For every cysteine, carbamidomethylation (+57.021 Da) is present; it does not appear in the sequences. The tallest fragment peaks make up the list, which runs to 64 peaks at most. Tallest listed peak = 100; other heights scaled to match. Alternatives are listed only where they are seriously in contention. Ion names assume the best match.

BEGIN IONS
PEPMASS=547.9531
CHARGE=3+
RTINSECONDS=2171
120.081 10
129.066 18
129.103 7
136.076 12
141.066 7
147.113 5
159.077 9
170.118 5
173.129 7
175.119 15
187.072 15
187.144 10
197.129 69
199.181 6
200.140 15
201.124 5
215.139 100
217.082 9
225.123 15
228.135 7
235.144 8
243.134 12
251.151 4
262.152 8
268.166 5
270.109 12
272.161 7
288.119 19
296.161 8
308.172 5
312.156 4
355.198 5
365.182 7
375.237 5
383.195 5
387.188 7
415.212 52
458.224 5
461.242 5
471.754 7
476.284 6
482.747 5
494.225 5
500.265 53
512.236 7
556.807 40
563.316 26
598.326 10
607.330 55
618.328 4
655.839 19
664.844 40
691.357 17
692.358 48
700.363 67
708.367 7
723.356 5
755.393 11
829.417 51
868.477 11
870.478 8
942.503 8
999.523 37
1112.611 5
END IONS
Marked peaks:
y1 175.119
y2 262.152
y3 375.237
y4 476.284
y5 563.316
y6 692.358
y7 829.417
y7 2+ 415.212
y8 942.503
y8 2+ 471.754
y9 999.523
y9 2+ 500.265
y10 1112.611
y10 2+ 556.807
y11 2+ 607.330
y12 2+ 664.844
b2 243.134
y11-H2O 2+ 598.326
y12-H2O 2+ 655.839
y13-H2O 2+ 691.357
b2-H2O 225.123
b3-H2O 296.161
b5-H2O 512.236
a2 215.139
int(AD-CO) 159.077
int(IS-CO) 173.129
int(AD) 187.072
int(IS) 201.124
int(DT) 217.082
int(LH) 251.151
int(ADT-H2O) 270.109
int(TLG) 272.161
int(ADT) 288.119
int(GLH) 308.172
int(DTLG) 387.188
Proposed peptide: EIADTLGLHESTISR
Estimated confidence: 0.99
Next best: n/a
PTMs: none | Elemental formula: C69H116N20O26 | Mass error: +0.3 ppm | Intensity explained: 69% | Precursor neutral mass: 1640.837 Da

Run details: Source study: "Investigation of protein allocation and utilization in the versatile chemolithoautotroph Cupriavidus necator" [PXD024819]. The specimen is from Cupriavidus necator H16. The sample: strain: H16 (DSM 428); genome: GCA_000009285.2; material: whole cells; setting: chemostat steady state; medium: minimal medium, ammonium limitation (fructose carbon source); dilution rate: 0.25 per hour. Enzyme used for proteolysis: trypsin. Mass spectrometer: Q Exactive HF. Fragmentation method: HCD.